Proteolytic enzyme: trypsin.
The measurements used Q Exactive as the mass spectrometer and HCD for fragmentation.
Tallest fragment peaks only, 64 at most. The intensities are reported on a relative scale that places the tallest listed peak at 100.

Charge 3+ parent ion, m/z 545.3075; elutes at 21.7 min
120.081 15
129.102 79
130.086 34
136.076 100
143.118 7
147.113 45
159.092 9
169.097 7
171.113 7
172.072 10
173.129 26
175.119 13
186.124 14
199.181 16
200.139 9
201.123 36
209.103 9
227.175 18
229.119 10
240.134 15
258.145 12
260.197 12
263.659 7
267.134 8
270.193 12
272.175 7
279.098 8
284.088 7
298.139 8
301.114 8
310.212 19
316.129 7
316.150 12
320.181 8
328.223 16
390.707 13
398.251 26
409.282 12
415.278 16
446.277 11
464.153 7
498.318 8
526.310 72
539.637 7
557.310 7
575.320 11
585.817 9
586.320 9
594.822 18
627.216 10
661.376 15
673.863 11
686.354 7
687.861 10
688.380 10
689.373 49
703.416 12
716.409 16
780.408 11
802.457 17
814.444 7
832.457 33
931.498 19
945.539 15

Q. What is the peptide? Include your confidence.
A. RLQQYIEKEWIK, very strong, 99%

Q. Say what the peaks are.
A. y1-H2O (129.10), y1-NH3 (130.09), imm. Y (136.08), y1 (147.11), imm. W (159.09), int. EK-H2O (240.13), int. EK (258.15), y2 (260.20), b4++ (263.66), b2 (270.19), int. EW (316.13), b3 (398.25), y3 (446.28), a4 (498.32), b4 (526.31), prec-NH3+++ (539.64), y4-H2O (557.31), y4 (575.32), b9-H2O++ (585.82), b9-H2O++ iso1 (586.32), b9++ (594.82), a5 (661.38), y10-H2O++ (673.86), b10++ (687.86), b5 (689.37), y5 (703.42), b6 (802.46), y6-H2O (814.44), y6 (832.46), b7 (931.50), y7 (945.54)

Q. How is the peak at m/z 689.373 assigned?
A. m/z 689.373 is due to b5, that is, the first 5 residues (RLQQY), charge 1+.

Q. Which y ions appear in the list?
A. y1, y2, y3, y4, y5, y6 and y7.